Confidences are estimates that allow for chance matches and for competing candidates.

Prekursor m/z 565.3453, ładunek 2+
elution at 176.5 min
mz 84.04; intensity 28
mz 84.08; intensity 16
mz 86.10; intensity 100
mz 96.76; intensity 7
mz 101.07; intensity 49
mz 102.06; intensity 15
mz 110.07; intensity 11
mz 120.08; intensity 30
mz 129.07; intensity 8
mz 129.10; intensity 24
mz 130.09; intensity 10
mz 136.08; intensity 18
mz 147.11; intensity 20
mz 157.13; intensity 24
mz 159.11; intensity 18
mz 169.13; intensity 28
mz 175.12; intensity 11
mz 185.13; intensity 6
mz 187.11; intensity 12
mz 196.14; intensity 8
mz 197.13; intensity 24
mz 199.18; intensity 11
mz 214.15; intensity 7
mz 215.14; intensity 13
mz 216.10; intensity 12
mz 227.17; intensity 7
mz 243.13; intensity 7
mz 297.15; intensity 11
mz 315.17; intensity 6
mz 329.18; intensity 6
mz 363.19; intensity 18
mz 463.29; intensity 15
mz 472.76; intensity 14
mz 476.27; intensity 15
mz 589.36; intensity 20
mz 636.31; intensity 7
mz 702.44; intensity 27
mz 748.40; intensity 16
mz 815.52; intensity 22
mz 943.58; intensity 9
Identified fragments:
  147.11 y(1)
  363.19 y(3)
  476.27 y(4)
  589.36 y(5)
  702.44 y(6)
  815.52 y(7)
  943.58 y(8)
  187.11 b(2)
  315.17 b(3)
  129.10 y(1)-H2O
  130.09 y(1)-NH3
  463.29 y(8)-H2O(2+)
  297.15 b(3)-H2O
  159.11 a(2)
  199.18 internal-LI-CO
  216.10 internal-SQ
  227.17 internal-LI
  329.18 internal-SQL
  84.04 E-H2O immonium
  84.08 K-NH3 immonium
  86.10 L/I immonium
  101.07 Q immonium
  102.06 E immonium
What it could be:
- VSQLIILSEK, 0.99
Elemental formula: C51H92N12O16
Explained intensity: 66%
Bond coverage: 7 of 9
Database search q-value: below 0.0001
Protein match: Vinculin (TRIADDRAFT_58513, B3S2X0)
Location: 32-41
Precursor neutral mass: 1128.676 Da

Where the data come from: Species of origin: Trichoplax sp. H2. Conditions of this sample: material: whole animals. The enzyme used for digestion was trypsin. MS2 spectra: HCD, acquired on Q Exactive.